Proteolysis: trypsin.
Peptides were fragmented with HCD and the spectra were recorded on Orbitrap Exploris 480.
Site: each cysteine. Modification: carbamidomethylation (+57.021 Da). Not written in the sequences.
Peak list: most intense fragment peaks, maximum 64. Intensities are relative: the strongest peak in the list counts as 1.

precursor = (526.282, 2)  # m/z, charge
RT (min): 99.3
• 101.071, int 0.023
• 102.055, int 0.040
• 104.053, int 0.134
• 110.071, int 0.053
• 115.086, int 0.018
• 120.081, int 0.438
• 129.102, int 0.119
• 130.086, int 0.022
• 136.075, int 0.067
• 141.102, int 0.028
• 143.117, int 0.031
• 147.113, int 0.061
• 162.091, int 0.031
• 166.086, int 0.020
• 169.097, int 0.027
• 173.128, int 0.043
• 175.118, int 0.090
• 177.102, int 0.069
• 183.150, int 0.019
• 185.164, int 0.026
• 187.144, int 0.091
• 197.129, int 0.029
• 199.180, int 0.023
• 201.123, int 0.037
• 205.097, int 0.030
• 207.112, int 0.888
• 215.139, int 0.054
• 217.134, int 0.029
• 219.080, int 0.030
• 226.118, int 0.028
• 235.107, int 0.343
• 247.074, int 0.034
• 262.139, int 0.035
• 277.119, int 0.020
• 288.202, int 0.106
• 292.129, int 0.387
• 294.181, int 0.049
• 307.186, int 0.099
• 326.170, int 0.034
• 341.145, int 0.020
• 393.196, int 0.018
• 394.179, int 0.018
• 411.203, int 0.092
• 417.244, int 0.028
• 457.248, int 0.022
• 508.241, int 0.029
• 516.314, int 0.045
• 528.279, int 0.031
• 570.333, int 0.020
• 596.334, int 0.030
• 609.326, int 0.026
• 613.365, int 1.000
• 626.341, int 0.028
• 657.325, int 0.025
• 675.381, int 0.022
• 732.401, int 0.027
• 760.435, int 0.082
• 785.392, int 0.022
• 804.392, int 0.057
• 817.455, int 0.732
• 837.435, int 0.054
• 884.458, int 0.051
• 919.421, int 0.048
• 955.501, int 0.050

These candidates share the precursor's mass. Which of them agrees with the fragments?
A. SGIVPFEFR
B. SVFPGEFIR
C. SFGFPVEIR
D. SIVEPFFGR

Option C: SFGFPVEIR.

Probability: 99%
What each peak is: 102.055 immonium E, 120.081 immonium F, 175.118 y1+, 177.102 int(FG-CO), 197.129 int(PV), 205.097 int(FG), 207.112 a2+, 235.107 b2+, 288.202 y2+, 292.129 b3+, 307.186 y5++, 326.170 int(PVE), 417.244 y3+, 516.314 y4+, 596.334 y5-NH3+, 613.365 y5+, 760.435 y6+, 817.455 y7+
Likely also present: MDFEAYFK [z=2] - 147.113 y1+, 247.074 b2+, 294.181 y2+, 528.279 y4+, 657.325 y5+, 804.392 y6+, 919.421 y7+